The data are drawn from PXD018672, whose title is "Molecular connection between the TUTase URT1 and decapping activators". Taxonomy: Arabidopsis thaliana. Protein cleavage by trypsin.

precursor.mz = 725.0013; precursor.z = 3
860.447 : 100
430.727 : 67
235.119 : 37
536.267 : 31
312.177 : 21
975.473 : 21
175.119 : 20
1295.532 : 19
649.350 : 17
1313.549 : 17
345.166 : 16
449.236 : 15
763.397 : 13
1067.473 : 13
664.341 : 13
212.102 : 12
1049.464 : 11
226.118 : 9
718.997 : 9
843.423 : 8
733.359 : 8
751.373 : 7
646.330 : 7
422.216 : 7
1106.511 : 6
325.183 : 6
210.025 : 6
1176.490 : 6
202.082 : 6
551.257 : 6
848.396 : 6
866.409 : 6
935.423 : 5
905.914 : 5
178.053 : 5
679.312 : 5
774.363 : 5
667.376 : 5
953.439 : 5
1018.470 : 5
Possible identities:
1. HPQSTLSN(deam)SNMDPNLSHHR, probable
2. HPQSTLSNSN(deam)MDPNLSHHR, outside chance
These differ only in where the modification sits.
PTMs: deamidation on N8
Molecular formula: C88H137N31O32S
Observed mass: 2171.982 Da
Annotated peaks, assuming the first: 175.12 (y1), 202.08 (internal SN), 212.10 (internal PN), 226.12 (internal PQ), 235.12 (b2), 312.18 (y2), 325.18 (y5^2), 345.17 (b3-18), 422.22 (y7-17^2), 430.73 (y7^2), 449.24 (y3), 536.27 (y4), 551.26 (b5), 646.33 (b6-18), 649.35 (y5), 664.34 (b6), 679.31 (y18^3), 719.00 (p-18^3), 733.36 (b7-18), 751.37 (b7), 763.40 (y6), 843.42 (y7-17), 848.40 (b8-18), 860.45 (y7), 866.41 (b8), 905.91 (y16^2), 935.42 (b9-18), 953.44 (b9), 975.47 (y8), 1018.47 (y18^2), 1049.46 (b10-18), 1067.47 (b10), 1106.51 (y9), 1295.53 (b12-18), 1313.55 (b12)